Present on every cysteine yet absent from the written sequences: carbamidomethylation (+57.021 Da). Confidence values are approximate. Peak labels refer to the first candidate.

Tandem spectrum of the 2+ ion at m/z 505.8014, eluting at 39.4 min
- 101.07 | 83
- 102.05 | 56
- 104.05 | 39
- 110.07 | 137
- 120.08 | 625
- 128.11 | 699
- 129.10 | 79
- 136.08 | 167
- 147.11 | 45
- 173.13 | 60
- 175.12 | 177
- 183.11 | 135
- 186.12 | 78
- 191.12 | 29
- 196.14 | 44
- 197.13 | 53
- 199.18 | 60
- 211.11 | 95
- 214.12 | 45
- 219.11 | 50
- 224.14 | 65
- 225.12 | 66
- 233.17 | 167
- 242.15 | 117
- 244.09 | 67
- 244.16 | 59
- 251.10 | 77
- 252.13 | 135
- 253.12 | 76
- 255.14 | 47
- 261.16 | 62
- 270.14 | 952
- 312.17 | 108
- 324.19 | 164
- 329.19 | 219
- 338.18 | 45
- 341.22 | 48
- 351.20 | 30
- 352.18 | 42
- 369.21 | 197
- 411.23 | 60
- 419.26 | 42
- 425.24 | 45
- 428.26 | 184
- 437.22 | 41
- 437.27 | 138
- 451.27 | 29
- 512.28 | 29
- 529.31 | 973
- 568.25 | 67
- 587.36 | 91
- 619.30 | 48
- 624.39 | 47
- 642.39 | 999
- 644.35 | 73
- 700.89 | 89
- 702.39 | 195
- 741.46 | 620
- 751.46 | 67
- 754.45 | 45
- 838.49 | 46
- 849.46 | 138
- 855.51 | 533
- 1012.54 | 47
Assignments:
y1 +R 175.12
y3 +GP 329.19
y4 +V 428.26
y5 +T 529.31
y6 +I 642.39
y7 +V 741.46
y8 +N 855.51
b2 +[Acetyl]-LN 270.14
b3 +V 369.21
y2-NH3 255.14
y3-NH3 312.17
y4-NH3 411.23
y5-NH3 512.28
y8-NH3 838.49
b2-H2O 252.13
b2-NH3 253.12
b3-H2O 351.20
b3-NH3 352.18
a1 128.11
a2 242.15
a3 341.22
NV-CO internal 186.12
NV internal 214.12
Putative peptide: [Acetyl]-LNVITVGPR
Estimated probability: 99%
PTMs: acetylation on the N-terminus | Theoretical neutral mass: 1009.5920 Da | Mass error: -3.7 ppm | Backbone bonds with an ion: 7 of 8 | Source protein: Catalase (CAT, P04040) | Taxon: Homo sapiens | Observed mass: 1009.588 Da | Residues the ladder does not order: G7-P8

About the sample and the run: Sample: Homo sapiens. Digestion enzyme: trypsin. The experiment used HCD for fragmentation.